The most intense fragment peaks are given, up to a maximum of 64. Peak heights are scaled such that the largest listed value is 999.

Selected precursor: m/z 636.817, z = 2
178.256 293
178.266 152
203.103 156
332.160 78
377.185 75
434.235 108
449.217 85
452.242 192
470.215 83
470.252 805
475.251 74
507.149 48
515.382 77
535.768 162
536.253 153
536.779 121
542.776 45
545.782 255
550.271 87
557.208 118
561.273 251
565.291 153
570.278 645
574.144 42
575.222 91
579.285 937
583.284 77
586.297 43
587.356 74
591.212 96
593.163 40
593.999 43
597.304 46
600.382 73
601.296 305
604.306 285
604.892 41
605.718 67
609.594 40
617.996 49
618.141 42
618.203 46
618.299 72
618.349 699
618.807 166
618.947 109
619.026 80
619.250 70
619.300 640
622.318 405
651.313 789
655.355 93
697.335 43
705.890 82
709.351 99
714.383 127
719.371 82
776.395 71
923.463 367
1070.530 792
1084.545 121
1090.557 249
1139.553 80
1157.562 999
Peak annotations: 203.103 (y2) | 332.160 (y3-H2O) | 449.217 (internal FPGF) | 475.251 (b5) | 535.768 (b10(2+)) | 536.253 (y5-H2O) | 542.776 (y10(2+)) | 570.278 (b11-H2O(2+)) | 579.285 (b11(2+)) | 604.306 (b6-H2O) | 622.318 (b6) | 651.313 (y6) | 719.371 (b7) | 776.395 (b8) | 923.463 (b9) | 1070.530 (b10) | 1084.545 (y10) | 1139.553 (b11-H2O) | 1157.562 (b11)
Putative peptide: STGKTFPGFFSP
Assignment confidence: very high
Modified residues: none; Chemical formula: C61H85N13O17; Explained intensity: 49%; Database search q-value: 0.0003; From protein: Fibrinogen alpha chain (FGA, P02671); Location: 524-535

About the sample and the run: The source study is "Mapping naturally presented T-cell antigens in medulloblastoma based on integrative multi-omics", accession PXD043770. The sample analysed here came from Homo sapiens. Sample conditions: material: brain tumor tissue; clinical group: medulloblastoma; extract: HLA class I immunoprecipitation (W6/32). There was no protease digestion in this experiment. Instrument = Orbitrap Fusion Lumos; fragmentation = CID.